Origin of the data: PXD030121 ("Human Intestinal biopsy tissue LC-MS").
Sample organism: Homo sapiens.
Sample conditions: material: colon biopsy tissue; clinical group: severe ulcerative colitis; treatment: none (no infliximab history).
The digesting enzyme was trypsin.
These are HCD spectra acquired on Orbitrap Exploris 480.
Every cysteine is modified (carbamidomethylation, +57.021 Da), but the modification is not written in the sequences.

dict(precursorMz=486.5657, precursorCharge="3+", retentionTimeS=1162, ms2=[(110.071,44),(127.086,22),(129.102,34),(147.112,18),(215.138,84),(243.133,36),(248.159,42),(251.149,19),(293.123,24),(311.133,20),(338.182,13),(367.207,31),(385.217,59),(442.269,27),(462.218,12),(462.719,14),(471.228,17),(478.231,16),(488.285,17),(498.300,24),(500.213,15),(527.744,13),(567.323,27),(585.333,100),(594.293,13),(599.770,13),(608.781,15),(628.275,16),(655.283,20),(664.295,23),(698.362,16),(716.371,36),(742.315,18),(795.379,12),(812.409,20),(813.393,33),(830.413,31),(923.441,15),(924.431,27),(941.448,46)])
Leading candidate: LES(-18.01)GMQNMSIHTK (confidence 80%)
Marked peaks:
110.071: imm H
129.102: y1-H2O
147.112: y1
215.138: a2
243.133: b2
248.159: y2
251.149: int IH
338.182: int SIH
367.207: y3-H2O
385.217: y3
471.228: y8-NH3²⁺
498.300: y4
500.213: b5
567.323: y5-H2O
585.333: y5
599.770: y11-NH3²⁺
628.275: b6
698.362: y6-H2O
716.371: y6
742.315: b7
812.409: y7-H2O
813.393: y7-NH3
830.413: y7
941.448: y8-NH3